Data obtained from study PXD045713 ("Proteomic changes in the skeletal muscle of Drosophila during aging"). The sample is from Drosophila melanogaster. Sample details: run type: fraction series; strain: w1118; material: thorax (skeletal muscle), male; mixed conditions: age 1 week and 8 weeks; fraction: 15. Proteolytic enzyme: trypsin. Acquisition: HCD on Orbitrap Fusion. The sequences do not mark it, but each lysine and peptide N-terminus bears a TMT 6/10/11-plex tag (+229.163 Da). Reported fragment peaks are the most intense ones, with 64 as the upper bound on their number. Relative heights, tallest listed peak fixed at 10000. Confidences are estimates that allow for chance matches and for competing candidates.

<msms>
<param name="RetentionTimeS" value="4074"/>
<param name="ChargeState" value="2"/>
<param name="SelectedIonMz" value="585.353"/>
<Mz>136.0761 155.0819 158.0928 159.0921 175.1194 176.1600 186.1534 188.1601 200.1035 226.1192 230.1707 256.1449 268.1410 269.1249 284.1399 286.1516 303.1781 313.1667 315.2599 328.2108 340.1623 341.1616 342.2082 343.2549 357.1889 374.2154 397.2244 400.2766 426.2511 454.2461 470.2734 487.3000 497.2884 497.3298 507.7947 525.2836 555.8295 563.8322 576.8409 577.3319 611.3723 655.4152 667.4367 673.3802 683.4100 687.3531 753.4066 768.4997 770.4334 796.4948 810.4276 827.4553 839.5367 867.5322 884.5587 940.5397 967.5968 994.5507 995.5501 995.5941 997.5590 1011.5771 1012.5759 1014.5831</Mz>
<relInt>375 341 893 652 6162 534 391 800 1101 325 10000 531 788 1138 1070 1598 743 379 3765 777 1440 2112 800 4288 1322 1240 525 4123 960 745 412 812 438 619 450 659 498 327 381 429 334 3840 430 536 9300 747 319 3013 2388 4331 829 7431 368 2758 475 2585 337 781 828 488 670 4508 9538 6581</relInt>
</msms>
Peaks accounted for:
175.1194	y1
303.1781	y2
374.2154	y3
487.3000	y4
673.3802	y5
770.4334	y6
827.4553	y7
343.2549	b1
400.2766	b2
497.3298	b3
683.4100	b4
796.4948	b5
867.5322	b6
995.5941	b7
158.0928	y1-NH3
286.1516	y2-NH3
357.1889	y3-NH3
470.2734	y4-NH3
753.4066	y6-NH3
810.4276	y7-NH3
315.2599	a1
655.4152	a4
768.4997	a5
839.5367	a6
967.5968	a7
576.8409	precursor-NH3²⁺
155.0819	int GP
200.1035	int AQ
256.1449	int PW-CO
284.1399	int PW
341.1616	int GPW
397.2244	int PWI
454.2461	int GPWI
159.0921	imm(W)
230.1707	tag ion
Best match: LGPWIAQR (prob. 0.99)
PTMs: only the fixed ones; Chemical formula: C52[13C]4H89N14[15N]O12; Calculated monoisotopic mass: 1168.6920 Da; Matched intensity: 67%; Cleavages seen: 7 of 7; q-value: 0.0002; Protein match: Ferrochelatase, mitochondrial (FeCh, Q9V9S8); Position in protein: 67-74; Measured neutral mass: 1168.691 Da; Stretches of unproven order: none